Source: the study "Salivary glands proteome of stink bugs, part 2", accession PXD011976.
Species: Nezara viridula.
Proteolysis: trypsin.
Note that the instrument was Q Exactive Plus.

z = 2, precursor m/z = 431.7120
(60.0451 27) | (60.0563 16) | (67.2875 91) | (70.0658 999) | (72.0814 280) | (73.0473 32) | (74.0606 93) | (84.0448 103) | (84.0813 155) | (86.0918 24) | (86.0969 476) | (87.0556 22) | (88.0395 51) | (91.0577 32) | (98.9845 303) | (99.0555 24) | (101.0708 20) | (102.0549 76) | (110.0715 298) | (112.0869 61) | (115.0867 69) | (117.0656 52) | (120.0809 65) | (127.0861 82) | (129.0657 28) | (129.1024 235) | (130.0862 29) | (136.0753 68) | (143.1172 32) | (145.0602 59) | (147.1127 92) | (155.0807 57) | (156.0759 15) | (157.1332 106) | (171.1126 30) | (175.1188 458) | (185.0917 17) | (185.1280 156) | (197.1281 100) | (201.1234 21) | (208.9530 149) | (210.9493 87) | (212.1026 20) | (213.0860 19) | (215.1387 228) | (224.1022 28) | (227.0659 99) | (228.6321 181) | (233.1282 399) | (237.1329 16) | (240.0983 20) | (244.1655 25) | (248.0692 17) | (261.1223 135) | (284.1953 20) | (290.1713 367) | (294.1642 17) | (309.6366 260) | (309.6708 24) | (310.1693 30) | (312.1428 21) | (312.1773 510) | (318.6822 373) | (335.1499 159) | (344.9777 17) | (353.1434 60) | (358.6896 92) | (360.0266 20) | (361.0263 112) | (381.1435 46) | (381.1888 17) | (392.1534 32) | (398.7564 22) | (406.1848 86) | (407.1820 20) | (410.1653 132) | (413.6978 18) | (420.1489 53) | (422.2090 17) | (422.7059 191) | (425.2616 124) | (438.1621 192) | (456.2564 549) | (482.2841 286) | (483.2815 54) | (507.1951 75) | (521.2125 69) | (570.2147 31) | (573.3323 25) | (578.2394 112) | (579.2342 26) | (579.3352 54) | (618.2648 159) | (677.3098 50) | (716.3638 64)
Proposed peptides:
1. [Gln->pyro-Glu]-QDGPGLHR 99%
Modified residues: cyclisation to pyroglutamate on the N-terminus
Formula: C36H55N13O12
Theoretical neutral mass: 861.4093 Da
Precursor mass error: +0.2 ppm
Cleavages seen: 6 of 7
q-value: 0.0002
Residues whose order the peaks leave open: Q1-D2
Ion assignments:
P immonium	70.0658
a1	84.0448
L/I immonium	86.0969
D immonium	88.0395
Q immonium	101.0708
H immonium	110.0715
R-NH3 immonium	112.0869
int. GP-CO	127.0861
int. GL-CO	143.1172
int. GP	155.0807
int. GL	171.1126
y1	175.1188
int. GPG	212.1026
b2	227.0659
y5++	290.1713
y6-NH3++	310.1693
y2	312.1773
y6++	318.6822
a4	353.1434
b4	381.1435
a5	410.1653
b5-H2O	420.1489
p-H2O++	422.7059
y3	425.2616
b5	438.1621
y4	482.2841
y5	579.3352